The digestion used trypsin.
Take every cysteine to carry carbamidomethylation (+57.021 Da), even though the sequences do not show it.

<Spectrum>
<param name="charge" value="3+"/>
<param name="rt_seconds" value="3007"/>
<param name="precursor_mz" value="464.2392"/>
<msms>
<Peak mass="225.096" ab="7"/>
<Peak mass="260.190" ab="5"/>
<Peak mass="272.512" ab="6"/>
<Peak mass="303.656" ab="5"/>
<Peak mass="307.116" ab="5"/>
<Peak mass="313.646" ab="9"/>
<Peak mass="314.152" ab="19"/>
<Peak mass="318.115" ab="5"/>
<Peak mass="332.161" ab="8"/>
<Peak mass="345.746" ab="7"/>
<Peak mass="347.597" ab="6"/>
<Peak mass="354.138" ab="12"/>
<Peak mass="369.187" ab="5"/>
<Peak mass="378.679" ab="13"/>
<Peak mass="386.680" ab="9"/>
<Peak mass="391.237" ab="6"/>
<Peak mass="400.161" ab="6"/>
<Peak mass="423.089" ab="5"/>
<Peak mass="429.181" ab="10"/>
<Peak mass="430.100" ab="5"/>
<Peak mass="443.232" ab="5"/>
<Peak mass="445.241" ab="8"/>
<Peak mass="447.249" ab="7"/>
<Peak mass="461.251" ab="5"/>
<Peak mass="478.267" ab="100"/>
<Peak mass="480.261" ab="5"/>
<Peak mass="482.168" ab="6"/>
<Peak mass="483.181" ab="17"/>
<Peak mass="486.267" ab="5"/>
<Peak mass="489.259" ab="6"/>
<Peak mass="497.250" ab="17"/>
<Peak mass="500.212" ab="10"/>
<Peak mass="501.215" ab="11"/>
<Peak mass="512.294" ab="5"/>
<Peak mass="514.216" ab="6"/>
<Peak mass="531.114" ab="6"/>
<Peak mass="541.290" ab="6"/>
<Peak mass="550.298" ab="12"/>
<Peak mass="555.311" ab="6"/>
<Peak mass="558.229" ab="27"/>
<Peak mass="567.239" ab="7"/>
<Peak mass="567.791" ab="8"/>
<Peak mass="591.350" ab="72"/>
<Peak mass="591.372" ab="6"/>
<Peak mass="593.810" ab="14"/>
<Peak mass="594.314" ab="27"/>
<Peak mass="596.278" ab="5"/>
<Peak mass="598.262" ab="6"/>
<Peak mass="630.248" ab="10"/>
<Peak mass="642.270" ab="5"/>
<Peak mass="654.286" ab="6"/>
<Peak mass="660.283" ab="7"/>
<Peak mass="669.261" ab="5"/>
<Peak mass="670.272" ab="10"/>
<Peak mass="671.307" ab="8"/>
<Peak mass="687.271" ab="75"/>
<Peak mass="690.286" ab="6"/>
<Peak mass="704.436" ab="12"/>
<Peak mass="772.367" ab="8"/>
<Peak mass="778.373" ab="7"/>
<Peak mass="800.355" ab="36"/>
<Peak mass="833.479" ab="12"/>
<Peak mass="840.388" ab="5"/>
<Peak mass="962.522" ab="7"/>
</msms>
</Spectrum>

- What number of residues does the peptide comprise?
  Residue count: 12.

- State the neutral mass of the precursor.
  1389.696 Da, obtained as 3 × (m/z − 1.00728).

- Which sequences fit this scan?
  GFSHEEILSMLK
Chance of being right: 0.99

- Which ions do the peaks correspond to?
  SH internal = 225.10; LSM-H2O internal = 314.15; LSM internal = 332.16; SHE internal = 354.14; y3 = 391.24; b4 = 429.18; y4 = 478.27; SHEE internal = 483.18; y9-H2O 2+ = 541.29; y9 2+ = 550.30; b5 = 558.23; y5 = 591.35; y10 2+ = 593.81; b6-H2O = 669.26; b6 = 687.27; y6 = 704.44; b7 = 800.36; y7 = 833.48; y8 = 962.52

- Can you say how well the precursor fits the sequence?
  Error in ppm: -0.3 (calculated m/z 464.2394).

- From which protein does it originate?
  Myosin-10 (MYH10, P35580), residues 337 to 348.